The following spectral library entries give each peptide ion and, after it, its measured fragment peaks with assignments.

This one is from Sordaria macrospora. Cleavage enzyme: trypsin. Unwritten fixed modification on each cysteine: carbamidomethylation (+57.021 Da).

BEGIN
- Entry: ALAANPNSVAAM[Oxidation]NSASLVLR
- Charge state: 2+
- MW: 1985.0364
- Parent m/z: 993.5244
157.133 | 92 (a2)
175.119 | 122 (y1)
185.129 | 206 (b2)
212.103 | 139 (int. NP)
237.122 | 125
256.165 | 325 (b3)
257.124 | 131 (int. AAN)
288.203 | 161 (y2)
299.134 | 106 (int. PNS)
325.187 | 107
327.201 | 87 (b4)
328.161 | 92
370.208 | 91 (int. LAAN)
387.269 | 96 (y3)
396.224 | 166
424.215 | 130 (b5-17)
441.246 | 125 (b5)
587.387 | 132 (y5)
745.455 | 101 (y7)
773.403 | 83 (y15(2+))
773.906 | 256
859.498 | 177 (y8)
942.531 | 134 (y9-64)
1006.541 | 207 (y9)
1013.574 | 192 (y10-64)
1077.569 | 399 (y10)
1084.614 | 399 (y11-64)
1148.608 | 799 (y11)
1184.673 | 84
1247.668 | 166 (y12)
1271.710 | 118
1334.689 | 96
1335.713 | 211
1449.758 | 107
1481.813 | 193 (y15-64)
1482.805 | 657
1528.778 | 231 (y15-17)
1545.814 | 276 (y15)
1546.799 | 1000
1660.856 | 137
END
Est. probability: 0.99

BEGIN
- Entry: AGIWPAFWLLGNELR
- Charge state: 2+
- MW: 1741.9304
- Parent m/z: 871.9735
120.080 | 18 (immonium F)
132.081 | 17
141.102 | 42 (int. PA-28)
159.092 | 690 (immonium W)
169.097 | 87 (int. PA)
175.119 | 43 (y1)
187.087 | 20
242.150 | 103 (b3)
272.175 | 21 (int. IW-28)
288.202 | 63 (y2)
300.170 | 30 (int. IW)
316.165 | 74 (int. PAF)
339.202 | 22
355.175 | 32 (int. WPA)
383.206 | 18
400.232 | 75 (a4)
428.229 | 164 (b4)
474.249 | 35
502.243 | 56 (int. WPAF)
531.287 | 16 (y4)
588.310 | 230 (y5)
615.323 | 53
658.859 | 50
701.394 | 195 (y6)
728.416 | 30 (int. PAFWLL)
743.384 | 18 (b7)
751.897 | 61
814.478 | 199 (y7)
1000.552 | 296 (y8)
1146.571 | 19
1147.625 | 162 (y9)
1148.628 | 162 (y9+i)
1218.651 | 54 (y10)
1219.661 | 180
1299.677 | 24
1315.712 | 836 (y11)
1316.715 | 1000 (y11+i)
1317.692 | 23
1501.793 | 13 (y12)
1502.777 | 47
END
Est. probability: 0.99